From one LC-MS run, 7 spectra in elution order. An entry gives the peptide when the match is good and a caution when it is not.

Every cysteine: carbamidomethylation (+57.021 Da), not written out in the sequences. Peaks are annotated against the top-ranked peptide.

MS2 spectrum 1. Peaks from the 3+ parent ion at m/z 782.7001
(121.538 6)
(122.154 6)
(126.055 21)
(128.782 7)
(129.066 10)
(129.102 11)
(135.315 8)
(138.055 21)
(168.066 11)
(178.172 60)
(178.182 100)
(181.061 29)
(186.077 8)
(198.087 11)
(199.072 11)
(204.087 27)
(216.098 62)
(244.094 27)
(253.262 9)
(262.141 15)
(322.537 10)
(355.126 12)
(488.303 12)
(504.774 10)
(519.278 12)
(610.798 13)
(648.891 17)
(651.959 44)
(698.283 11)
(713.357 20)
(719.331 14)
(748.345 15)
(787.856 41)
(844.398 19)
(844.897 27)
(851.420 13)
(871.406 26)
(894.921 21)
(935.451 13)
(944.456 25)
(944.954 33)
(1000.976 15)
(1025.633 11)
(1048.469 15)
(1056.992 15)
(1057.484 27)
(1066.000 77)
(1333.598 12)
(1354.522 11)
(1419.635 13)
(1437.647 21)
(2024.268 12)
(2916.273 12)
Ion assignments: y2 +N(deam)K = 262.141, y4 +KE = 519.278, y6 +GH = 713.357, y12 = 1437.647, y12++ = 719.331, y13++ +H = 787.856, y14++ +I = 844.398, y15++ +T = 894.921, y16++ +V = 944.456, y18++ +N(deam)Q = 1066.000, b2 +SQ = 216.098, y1-H2O = 129.102, y11-NH3 = 1333.598, y12-H2O = 1419.635, y16-H2O++ = 935.451, y18-H2O++ = 1056.992, y18-NH3++ = 1057.484, b2-H2O = 198.087, b2-NH3 = 199.072, y14++ isotope = 844.897, y16++ isotope = 944.954
Rank 1: SQN(deam)QVTIHSQDQEHGHKEN(deam)K
Probability: 0.55
Other candidates: SQNQ(deam)VTIHSQDQEHGHKEN(deam)K (prob. 0.30); none of these (prob. 0.15)
Localization is not certain.

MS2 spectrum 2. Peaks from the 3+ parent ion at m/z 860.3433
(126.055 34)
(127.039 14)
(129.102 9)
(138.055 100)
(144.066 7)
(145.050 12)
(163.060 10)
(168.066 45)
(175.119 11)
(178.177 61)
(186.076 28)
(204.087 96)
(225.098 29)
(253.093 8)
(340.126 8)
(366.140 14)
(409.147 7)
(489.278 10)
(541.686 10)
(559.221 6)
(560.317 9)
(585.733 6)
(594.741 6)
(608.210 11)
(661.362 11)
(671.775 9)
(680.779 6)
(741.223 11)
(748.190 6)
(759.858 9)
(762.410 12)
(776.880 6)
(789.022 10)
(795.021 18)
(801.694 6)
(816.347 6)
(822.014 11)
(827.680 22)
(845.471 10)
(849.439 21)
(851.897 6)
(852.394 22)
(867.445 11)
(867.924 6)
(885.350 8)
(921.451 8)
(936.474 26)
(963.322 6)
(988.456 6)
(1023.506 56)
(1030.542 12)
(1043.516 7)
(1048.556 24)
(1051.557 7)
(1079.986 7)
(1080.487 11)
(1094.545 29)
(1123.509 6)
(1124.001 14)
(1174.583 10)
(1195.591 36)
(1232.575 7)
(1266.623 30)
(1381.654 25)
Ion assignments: y1 +R = 175.119, y5 = 489.278, y6 +A = 560.317, y7 +T = 661.362, y8 +T = 762.410, y9 +S = 849.439, y10 +S = 936.474, y11 +S = 1023.506, y12 +A = 1094.545, y13 +T = 1195.591, y14 +A = 1266.623, y15 +D = 1381.654, y16++ +H = 759.858, b2 +HS = 225.098, b3 +D = 340.126, b4-H3PO4 = 409.147, b7-H3PO4 = 748.190, b9-H3PO4 = 963.322, b11-H3PO4++ = 608.210, precursor-H3PO4+++ = 827.680
Rank 1: HSDS(ph)GS(ph)DSKHDATASSSTTAAATAR
Probability: 0.65
Other candidates: HSDS(ph)GSDS(ph)KHDATASSSTTAAATAR (prob. 0.25); HSDSGS(ph)DS(ph)KHDATASSSTTAAATAR (prob. 0.05)
Localization is not certain.

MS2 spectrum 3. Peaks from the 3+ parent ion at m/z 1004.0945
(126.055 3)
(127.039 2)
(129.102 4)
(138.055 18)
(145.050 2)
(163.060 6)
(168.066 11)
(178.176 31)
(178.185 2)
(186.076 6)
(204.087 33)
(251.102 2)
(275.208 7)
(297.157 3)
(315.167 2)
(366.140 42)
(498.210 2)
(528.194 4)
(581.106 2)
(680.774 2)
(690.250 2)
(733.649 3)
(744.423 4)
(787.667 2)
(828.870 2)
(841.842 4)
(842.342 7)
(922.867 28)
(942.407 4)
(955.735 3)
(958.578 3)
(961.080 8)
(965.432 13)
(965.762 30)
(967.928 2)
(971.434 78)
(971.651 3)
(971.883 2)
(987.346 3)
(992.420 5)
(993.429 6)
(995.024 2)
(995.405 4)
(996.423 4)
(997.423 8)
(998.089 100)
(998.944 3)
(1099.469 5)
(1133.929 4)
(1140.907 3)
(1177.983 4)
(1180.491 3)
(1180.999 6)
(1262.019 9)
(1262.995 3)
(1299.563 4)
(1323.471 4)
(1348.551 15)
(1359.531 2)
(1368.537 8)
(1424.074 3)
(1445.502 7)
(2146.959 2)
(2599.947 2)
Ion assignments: y2 +KK = 275.208, y6 = 744.423, y13++ = 828.870, y19++ = 1177.983, y22++ +PED = 1348.551, y24+++ +GK = 961.080, b3 +EGK = 315.167, b19++ = 1133.929, b23++ = 1368.537, y1-H2O = 129.102, y22-H3PO4++ = 1299.563, b3-H2O = 297.157, b9-NH3 = 996.423, b9-H2O++ = 498.210, b22-H3PO4++ = 1262.019, b23-H2O++ = 1359.531, b24-NH3++ = 1424.074, precursor-H3PO4+++ = 971.434, precursor-H2O+++ = 998.089
Rank 1: EGKPEDEVEPEDEEKS(ph)DEDEKPDKK
Probability: 0.70
Other candidates: none of these (prob. 0.30)

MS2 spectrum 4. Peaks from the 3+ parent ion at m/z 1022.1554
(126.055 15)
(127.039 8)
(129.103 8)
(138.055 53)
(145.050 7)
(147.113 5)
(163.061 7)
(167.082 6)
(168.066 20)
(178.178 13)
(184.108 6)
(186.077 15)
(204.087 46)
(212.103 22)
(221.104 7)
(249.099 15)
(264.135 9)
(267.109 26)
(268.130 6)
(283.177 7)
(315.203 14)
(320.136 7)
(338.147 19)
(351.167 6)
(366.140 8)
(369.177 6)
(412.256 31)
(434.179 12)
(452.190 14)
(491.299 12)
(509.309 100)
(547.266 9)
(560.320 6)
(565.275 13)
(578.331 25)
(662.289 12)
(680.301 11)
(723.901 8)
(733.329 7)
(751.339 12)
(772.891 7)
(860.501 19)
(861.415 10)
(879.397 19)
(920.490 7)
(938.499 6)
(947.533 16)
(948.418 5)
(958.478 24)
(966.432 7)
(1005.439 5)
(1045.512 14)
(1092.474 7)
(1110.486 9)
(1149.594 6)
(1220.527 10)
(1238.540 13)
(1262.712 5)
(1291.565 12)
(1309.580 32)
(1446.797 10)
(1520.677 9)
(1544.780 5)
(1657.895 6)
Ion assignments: y1 +K = 147.113, y3 +PA = 315.203, y4 +P = 412.256, y5 +P = 509.309, y9 = 958.478, y10 +S = 1045.512, y15 = 1544.780, y15++ = 772.891, b2 +EH = 267.109, b3 +A = 338.147, b4 +N = 452.190, b5 +I = 565.275, b6 +D = 680.301, b7 +A = 751.339, b8 +Q = 879.397, b9 +S = 966.432, b11 +GS = 1110.486, b12 +Q = 1238.540, b13 +A = 1309.580, b15 +PN = 1520.677, y1-H2O = 129.103, y6-H3PO4 = 578.331, y9-H3PO4 = 860.501, y10-H3PO4 = 947.533, y13-H3PO4 = 1262.712, y15-H3PO4 = 1446.797, y15-H3PO4++ = 723.901, y17-H3PO4 = 1657.895, b2-H2O = 249.099, b3-H2O = 320.136, b4-H2O = 434.179, b5-H2O = 547.266, b6-H2O = 662.289, b7-H2O = 733.329, b9-H2O = 948.418, b10-H2O = 1005.439, b11-H2O = 1092.474, b12-H2O = 1220.527, b13-H2O = 1291.565, internal PN-CO = 184.108, internal PN = 212.103, internal PGK = 283.177
Rank 1: EHANIDAQSGSQAPNPSTTISPGKS(ph)PPPAK
Probability: 0.95
Other candidates: none

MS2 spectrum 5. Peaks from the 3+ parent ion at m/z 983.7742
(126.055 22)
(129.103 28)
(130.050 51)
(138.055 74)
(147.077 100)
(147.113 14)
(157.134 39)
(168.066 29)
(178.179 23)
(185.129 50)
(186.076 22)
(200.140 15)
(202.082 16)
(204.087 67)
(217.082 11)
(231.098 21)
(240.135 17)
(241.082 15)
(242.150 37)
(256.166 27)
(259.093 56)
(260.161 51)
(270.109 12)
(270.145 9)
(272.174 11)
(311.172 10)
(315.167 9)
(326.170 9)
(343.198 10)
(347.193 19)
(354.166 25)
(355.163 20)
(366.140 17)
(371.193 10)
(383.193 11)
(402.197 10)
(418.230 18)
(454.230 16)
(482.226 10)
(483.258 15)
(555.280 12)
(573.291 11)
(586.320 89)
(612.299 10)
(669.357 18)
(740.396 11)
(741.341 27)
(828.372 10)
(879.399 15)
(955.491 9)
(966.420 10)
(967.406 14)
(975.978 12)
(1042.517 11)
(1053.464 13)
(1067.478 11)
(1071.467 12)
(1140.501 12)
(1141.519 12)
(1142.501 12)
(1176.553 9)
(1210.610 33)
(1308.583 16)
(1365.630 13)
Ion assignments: y1 +K = 147.113, y3 +AE = 347.193, y4 +A = 418.230, y6 +PA = 586.320, y11 = 1053.464, y14 +PAS = 1308.583, b2 +EE = 259.093, y1-H2O = 129.103, y7-H3PO4 = 669.357, y8-H3PO4 = 740.396, y11-H3PO4 = 955.491, y12-H3PO4 = 1042.517, y14-H3PO4 = 1210.610, y21-H3PO4++ = 975.978, y26-H3PO4++ = 1176.553, b2-H2O = 241.082, b3-H2O = 354.166, b4-H2O = 482.226, b14-H2O = 1365.630, a2 = 231.098, internal APA = 240.135, internal APAA = 311.172, internal ADK = 315.167, internal PAAD = 355.163, internal ELQ = 371.193, internal PAADK = 483.258, internal PAADKE = 612.299
Rank 1: EELQAN(deam)GSAPAADKEEPASGSAAT(ph)PAAAEK
Probability: 0.90
Other candidates: none

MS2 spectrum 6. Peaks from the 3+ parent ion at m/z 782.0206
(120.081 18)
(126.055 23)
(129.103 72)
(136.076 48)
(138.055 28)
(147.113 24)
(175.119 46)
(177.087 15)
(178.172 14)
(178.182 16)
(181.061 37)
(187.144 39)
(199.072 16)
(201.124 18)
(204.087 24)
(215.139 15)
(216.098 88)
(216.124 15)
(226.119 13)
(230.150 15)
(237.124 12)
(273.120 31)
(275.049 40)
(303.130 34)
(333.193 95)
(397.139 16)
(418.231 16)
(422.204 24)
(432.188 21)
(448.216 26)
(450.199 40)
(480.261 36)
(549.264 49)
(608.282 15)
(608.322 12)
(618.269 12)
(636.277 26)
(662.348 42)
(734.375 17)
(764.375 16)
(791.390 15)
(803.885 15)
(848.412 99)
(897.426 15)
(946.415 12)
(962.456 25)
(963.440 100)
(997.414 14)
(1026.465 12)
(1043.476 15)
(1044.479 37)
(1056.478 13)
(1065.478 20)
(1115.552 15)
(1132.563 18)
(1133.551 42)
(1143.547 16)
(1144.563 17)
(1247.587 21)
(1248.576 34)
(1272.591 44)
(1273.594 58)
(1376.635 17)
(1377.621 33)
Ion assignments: y1 +R = 175.119, y4 +SAD = 448.216, y5 +T = 549.264, y6 +L = 662.348, y7 +E = 791.390, y8 +G = 848.412, y9 +N(deam) = 963.440, y11 +GI = 1133.551, y12 +N = 1247.587, y13 +E = 1376.635, b2 +SQ = 216.098, b3 +G = 273.120, y9-NH3 = 946.415, y20-NH3++ = 1056.478, b2-NH3 = 199.072, internal QGTY = 450.199, imm Y = 136.076
Rank 1: SQGTYSDTKENGIN(deam)GELTSADR
Probability: 0.95
Other candidates: none

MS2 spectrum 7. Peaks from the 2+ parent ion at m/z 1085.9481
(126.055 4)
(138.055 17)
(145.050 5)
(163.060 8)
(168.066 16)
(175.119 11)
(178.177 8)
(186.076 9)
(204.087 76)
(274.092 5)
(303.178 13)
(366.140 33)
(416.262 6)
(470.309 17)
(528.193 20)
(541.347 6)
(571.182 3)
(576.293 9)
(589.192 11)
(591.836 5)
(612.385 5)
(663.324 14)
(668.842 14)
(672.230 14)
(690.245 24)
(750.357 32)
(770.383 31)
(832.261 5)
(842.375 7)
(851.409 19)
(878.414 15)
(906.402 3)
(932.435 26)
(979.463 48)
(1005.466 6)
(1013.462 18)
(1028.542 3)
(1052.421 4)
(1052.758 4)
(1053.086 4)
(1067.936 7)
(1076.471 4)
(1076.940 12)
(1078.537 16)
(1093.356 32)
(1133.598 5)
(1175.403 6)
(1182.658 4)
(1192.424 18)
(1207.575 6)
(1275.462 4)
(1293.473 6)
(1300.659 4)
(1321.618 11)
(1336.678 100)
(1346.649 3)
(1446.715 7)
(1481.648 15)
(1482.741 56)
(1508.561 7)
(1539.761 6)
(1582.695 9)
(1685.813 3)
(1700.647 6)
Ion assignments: y1 +R = 175.119, y2 +Q = 303.178, y3 +I = 416.262, y4 +C = 576.293, y5 +S = 663.324, y6 +S = 750.357, y7 +Q = 878.414, y8 +T = 979.463, y9 +V = 1078.537, y10 +E = 1207.575, y11 +N = 1321.618, y12 +C = 1481.648, y13 +T = 1582.695, y14++ +T = 842.375, b5 = 589.192, b6 +T = 690.245, b9 +CNE = 1093.356, b10 +V = 1192.424, b11 +T = 1293.473, b13 +QS = 1508.561, b5-H2O = 571.182, b6-H2O = 672.230, b7-H2O = 832.261, b10-NH3 = 1175.403, b11-H2O = 1275.462, precursor-H2O++ = 1076.940
Rank 1: CESQ(-nh3)TTCNEVTQSSCIQR
Probability: 0.65
Other candidates: none of these (prob. 0.35)

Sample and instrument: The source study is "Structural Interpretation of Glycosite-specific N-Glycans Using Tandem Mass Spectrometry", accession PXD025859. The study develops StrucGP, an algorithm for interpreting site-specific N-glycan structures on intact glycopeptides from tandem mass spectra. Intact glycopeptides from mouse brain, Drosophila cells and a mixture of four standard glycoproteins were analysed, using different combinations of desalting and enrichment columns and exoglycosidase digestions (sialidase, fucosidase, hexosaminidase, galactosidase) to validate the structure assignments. Cleavage enzyme: trypsin. The fragmentation method was HCD, and the measurements were made on Orbitrap Fusion Lumos.